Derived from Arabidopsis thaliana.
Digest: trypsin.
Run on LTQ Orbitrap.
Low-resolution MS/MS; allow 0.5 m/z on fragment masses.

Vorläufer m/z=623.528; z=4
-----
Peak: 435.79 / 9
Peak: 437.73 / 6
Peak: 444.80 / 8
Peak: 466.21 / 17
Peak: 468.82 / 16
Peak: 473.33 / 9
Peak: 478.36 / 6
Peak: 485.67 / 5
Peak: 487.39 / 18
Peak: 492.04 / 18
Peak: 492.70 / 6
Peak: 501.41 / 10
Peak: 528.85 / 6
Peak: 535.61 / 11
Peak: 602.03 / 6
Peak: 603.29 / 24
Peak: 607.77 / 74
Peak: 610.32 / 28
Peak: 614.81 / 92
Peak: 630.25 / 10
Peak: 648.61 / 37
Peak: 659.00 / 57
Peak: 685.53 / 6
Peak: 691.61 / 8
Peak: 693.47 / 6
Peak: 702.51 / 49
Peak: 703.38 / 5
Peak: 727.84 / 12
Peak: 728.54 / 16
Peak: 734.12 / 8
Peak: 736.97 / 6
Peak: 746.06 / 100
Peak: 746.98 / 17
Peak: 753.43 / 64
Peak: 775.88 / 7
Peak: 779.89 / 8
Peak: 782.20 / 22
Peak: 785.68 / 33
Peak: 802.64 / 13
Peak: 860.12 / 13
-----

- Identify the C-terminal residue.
  Residue: arginine (R).

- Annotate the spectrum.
  y4 466.21
y5 +H 603.29
y8^2 +GVD 437.73
y9^2 +A 473.33
y11^2 +EQ 602.03
y12^2 +G 630.25
y13^2 +G 659.00
y14^2 +S 702.51
y14^3 468.82
y15^2 +S 746.06
y16^2 +I 802.64
y17^2 +D 860.12
y19^3 +SH 648.61
y21^3 +QE 734.12
y22^3 +G 753.43
y23^3 +S 782.20
b8^2 444.80
b9^2 +I 501.41
y14-H2O^2 693.47
y15-H2O^2 736.97
b12-H2O^2 607.77

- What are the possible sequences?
  M(+15.99)SGQESHDISSGGEQAGVDHPPPR
Match confidence: 0.98

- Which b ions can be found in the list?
  b8 and b9.

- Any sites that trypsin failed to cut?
  No missed cleavages.

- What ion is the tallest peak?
  m/z 746.06 = y15^2; the last 15 residues (SSGGEQAGVDHPPPR), charge 2+.

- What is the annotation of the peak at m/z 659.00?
  m/z 659.00, ion y13^2, the last 13 residues (GGEQAGVDHPPPR), charge 2+.